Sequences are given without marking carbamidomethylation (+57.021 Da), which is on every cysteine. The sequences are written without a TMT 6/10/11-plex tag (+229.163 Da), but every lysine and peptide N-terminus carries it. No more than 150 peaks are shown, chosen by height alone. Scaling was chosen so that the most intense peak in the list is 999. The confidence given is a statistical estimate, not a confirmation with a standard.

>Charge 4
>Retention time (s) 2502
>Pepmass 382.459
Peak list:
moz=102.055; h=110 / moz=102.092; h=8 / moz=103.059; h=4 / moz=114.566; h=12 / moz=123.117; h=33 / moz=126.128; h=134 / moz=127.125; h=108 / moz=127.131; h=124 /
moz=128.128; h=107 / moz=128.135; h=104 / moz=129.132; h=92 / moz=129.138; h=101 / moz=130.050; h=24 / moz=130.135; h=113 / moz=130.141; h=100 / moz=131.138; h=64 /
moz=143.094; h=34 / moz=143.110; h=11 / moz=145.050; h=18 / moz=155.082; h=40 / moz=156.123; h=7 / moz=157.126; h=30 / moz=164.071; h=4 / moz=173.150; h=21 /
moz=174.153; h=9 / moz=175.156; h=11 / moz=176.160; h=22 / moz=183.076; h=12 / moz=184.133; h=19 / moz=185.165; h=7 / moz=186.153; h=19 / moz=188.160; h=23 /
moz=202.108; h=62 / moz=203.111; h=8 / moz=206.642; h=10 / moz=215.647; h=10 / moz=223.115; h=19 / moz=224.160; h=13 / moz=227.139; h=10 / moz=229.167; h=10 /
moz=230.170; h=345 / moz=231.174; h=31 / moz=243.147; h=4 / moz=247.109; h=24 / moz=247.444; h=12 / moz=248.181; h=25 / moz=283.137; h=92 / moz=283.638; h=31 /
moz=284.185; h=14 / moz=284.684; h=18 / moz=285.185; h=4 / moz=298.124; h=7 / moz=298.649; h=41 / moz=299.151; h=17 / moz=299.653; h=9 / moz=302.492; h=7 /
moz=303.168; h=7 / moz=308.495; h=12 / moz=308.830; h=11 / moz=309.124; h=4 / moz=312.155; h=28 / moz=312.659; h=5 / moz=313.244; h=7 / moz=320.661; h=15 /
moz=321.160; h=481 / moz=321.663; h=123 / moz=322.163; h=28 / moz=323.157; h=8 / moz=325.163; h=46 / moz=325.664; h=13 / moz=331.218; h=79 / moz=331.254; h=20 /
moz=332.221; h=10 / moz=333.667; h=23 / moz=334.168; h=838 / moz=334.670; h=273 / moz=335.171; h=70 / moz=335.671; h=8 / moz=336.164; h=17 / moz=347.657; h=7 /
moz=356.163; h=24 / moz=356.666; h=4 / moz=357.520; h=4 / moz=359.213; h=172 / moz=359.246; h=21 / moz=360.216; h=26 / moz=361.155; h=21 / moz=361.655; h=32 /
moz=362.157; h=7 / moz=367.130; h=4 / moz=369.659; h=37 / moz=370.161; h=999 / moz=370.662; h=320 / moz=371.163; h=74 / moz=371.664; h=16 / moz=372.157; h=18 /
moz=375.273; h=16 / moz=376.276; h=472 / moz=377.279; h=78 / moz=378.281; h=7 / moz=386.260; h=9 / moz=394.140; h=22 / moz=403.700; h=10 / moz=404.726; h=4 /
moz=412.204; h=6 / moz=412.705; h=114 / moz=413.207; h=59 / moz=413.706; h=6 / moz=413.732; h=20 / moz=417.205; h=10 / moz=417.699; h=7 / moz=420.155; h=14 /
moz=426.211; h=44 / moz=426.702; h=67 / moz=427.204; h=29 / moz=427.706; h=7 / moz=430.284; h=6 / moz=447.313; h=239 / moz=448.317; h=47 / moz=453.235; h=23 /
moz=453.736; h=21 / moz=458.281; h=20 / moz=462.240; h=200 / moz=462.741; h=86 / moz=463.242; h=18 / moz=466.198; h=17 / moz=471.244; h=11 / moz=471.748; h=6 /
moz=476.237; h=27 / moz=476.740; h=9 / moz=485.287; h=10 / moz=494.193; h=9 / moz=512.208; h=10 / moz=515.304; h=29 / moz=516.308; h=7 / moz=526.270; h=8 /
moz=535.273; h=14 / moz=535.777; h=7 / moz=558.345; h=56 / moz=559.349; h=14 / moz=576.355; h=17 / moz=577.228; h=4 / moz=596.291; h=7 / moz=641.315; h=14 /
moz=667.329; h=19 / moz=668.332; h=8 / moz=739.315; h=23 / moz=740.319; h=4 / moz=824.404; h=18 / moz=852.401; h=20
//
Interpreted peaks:
mz,ion
102.055,immonium E
103.059,immonium E iso1
126.128,reporter
127.125,reporter
127.131,reporter
128.128,reporter
128.135,reporter
129.132,reporter
129.138,reporter
130.135,reporter
130.141,reporter
131.138,reporter
215.647,y2-NH3++
224.160,y2++
230.170,tag ion
231.174,tag ion iso1
331.218,a1
332.221,a1 iso1
359.213,b1
359.246,y1-NH3
360.216,b1 iso1
376.276,y1
377.279,y1 iso1
378.281,y1 iso2
430.284,a2
447.313,y2
448.317,y2 iso1
458.281,b2
462.240,y6-H2O++
462.741,y6-H2O++ iso1
463.242,y6-H2O++ iso2
471.244,y6++
471.748,y6++ iso1
515.304,b3
516.308,b3 iso1
526.270,y8-H2O++
535.273,y8++
535.777,y8++ iso1
558.345,y3-H2O
559.349,y3-H2O iso1
576.355,y3
739.315,b5
740.319,b5 iso1
824.404,a6
852.401,b6
Peptide: EVGADLVEAK + a calcium ion in place of two protons (+37.947 Da) (site open) [strong]
Protein: AMP deaminase 1 (Ampd1, Q3V1D3); Observed mass: 1525.807 Da

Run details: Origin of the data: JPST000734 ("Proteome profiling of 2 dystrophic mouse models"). Sample source (organism): Mus musculus. Digested with trypsin. Note that the data were acquired on Q Exactive with HCD fragmentation.